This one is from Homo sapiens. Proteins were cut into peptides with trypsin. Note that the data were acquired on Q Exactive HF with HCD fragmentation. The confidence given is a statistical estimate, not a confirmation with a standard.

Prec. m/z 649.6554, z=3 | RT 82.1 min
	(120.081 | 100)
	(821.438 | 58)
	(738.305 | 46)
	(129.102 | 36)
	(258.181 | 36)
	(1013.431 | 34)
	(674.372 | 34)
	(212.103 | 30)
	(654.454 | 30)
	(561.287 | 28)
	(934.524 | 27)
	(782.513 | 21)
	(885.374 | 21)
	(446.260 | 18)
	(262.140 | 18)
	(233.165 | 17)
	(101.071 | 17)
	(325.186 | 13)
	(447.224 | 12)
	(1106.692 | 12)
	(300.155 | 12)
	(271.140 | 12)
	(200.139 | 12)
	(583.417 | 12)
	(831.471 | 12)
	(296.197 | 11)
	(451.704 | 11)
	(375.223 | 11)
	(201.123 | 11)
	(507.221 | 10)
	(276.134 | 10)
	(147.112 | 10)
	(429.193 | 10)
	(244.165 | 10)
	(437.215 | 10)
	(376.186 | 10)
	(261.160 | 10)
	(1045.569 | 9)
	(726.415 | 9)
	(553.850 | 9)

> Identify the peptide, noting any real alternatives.
IGHEN(deam)GEFQIFLDALDK
Confidence in the match: 90%

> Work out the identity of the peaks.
{"101.07": "immonium Q", "120.08": "immonium F", "129.10": "y1-H2O", "147.11": "y1", "233.17": "internal IF-CO", "261.16": "internal IF", "262.14": "y2", "276.13": "internal FQ", "300.16": "internal LDA", "375.22": "y3", "376.19": "internal FLD", "437.22": "b4", "446.26": "y4", "447.22": "internal FLDA", "507.22": "b9 2+", "561.29": "y5", "674.37": "y6", "738.31": "b7", "821.44": "y7", "885.37": "b8", "934.52": "y8", "1013.43": "b9"}

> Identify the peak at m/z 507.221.
The peak at m/z 507.221 is the ion b9 2+, which here means the first 9 residues (IGHENGEFQ), charge 2+.

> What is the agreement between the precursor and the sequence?
theoretical_mz=649.6547; error=+1.1 ppm.

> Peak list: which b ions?
b4, b7, b8 and b9.

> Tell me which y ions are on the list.
y1, y2, y3, y4, y5, y6, y7 and y8.